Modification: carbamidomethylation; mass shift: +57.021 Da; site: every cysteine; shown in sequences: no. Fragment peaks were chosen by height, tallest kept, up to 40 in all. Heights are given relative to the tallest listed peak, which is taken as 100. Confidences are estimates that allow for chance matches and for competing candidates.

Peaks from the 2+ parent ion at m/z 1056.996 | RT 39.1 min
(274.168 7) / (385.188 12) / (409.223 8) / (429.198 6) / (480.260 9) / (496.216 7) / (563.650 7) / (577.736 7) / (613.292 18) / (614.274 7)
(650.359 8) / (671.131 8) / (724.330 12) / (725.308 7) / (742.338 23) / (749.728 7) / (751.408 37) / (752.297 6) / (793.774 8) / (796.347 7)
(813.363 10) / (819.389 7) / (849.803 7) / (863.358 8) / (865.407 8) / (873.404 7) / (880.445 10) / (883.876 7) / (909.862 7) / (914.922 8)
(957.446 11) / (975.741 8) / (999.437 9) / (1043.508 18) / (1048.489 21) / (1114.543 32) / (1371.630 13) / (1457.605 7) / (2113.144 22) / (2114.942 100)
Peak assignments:
409.22 y3 +YAR
480.26 y4 +A
650.36 y6 +AV
751.41 y7 +T
880.45 y8 +E
1043.51 y9 +Y
1114.54 y10 +A
1371.63 y13 +AGE
957.45 y18++
385.19 b4
613.29 b6 +LD
742.34 b7 +E
813.36 b8 +A
999.44 b10 +GE
724.33 b7-H2O
725.31 b7-NH3
796.35 b8-NH3
1048.49 prec-NH3++
429.20 internal LDEA
Proposed sequence: AQGQLDEAGEAYETAVAYAR, probability 0.99
Theoretical neutral mass: 2111.9760 Da
Bond coverage: 12 of 19
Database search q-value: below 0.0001
Protein: Tetratricopeptide repeat protein (CCNA_00415, A0A0H3C4J4)
Residues: 179-198
Taxon: Caulobacter vibrioides
Precursor neutral mass: 2111.977 Da

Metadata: Species of origin: Caulobacter vibrioides NA1000. Experimental condition: strain: NA1000; medium: PYE. Protease used: trypsin. Note that the instrument was timsTOF Pro.